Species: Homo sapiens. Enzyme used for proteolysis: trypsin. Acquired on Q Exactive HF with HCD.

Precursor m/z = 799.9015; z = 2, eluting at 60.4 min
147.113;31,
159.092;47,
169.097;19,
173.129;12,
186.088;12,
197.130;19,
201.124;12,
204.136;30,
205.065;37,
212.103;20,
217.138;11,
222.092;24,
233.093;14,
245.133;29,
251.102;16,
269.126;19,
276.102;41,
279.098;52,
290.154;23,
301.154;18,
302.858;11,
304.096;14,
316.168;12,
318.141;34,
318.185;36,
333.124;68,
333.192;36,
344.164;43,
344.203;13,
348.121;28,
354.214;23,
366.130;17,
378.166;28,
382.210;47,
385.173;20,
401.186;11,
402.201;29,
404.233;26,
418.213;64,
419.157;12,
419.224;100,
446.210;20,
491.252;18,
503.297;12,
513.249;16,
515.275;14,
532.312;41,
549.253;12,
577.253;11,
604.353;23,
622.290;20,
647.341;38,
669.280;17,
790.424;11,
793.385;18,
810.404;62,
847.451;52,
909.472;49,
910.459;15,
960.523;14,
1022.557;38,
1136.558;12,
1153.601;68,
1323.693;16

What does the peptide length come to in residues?
15 amino acid residues.

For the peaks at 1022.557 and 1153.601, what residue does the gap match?
That is a gap of 131.044, so it matches methionine (M) (residue mass 131.040).

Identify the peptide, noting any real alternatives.
GAM[Oxidation]GIMLVYDITNGK
Estimated probability: 0.99
Could also be: n/a

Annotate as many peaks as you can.
419.224: y4; 1153.601: y10; 333.124: b4; 418.213: a5; 810.404: y7; 279.098: int(YD); 909.472: y8; 382.210: b5-CH4SO; 532.312: y5; 276.102: b3; 647.341: y6; 1022.557: y9; 205.065: int(M[Oxidation]G); 147.113: y1; 204.136: y2; 245.133: int(IM); 402.201: y4-NH3; 378.166: int(VYD); 212.103: b3-CH4SO; 446.210: b5; 269.126: b4-CH4SO; 491.252: int(LVYD); 793.385: y7-NH3; 301.154: y3-NH3; 1323.693: y12; 251.102: int(YD-CO); 513.249: b6-CH4SO; 344.203: int(MLV); 1136.558: y10-NH3; 549.253: a6; 577.253: b6; 217.138: int(IM-CO)

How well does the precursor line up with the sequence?
Using the theoretical m/z of 799.8995, one obtains an error of +2.5 ppm.

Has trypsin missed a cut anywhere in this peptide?
None.